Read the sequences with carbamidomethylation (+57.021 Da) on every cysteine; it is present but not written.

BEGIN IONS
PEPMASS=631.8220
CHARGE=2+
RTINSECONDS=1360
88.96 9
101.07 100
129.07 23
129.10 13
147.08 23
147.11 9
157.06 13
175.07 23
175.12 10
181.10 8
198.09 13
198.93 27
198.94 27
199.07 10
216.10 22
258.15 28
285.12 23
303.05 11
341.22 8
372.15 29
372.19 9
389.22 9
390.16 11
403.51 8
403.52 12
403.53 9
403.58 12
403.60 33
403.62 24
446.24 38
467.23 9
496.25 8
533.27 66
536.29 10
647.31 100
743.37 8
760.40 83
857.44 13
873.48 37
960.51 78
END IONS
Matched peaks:
* 147.11 = y(1)
* 389.22 = y(3)
* 446.24 = y(4)
* 533.27 = y(5)
* 647.31 = y(6)
* 760.40 = y(7)
* 873.48 = y(8)
* 960.51 = y(9)
* 175.07 = b(2)
* 390.16 = b(4)
* 129.10 = y(1)-H2O
* 258.15 = y(2)-NH3
* 372.19 = y(3)-NH3
* 743.37 = y(7)-NH3
* 157.06 = b(2)-H2O
* 285.12 = b(3)-H2O
* 372.15 = b(4)-H2O
* 147.08 = a(2)
* 198.09 = internal SQ-H2O
* 216.10 = internal SQ
* 341.22 = internal LLN
* 101.07 = imm(Q)
Best candidate: SSQSLLNSGNQK
P(correct): 99%
Modified residues: none
Molecular formula: C50H87N17O21
Monoisotopic mass: 1261.6262 Da
Mass error: +2.5 ppm
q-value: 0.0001
Residues the ladder does not order: N10-Q11

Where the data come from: Enzyme used for proteolysis: trypsin. The peptide ions were fragmented by CID; the mass spectrometer was Q Exactive HF.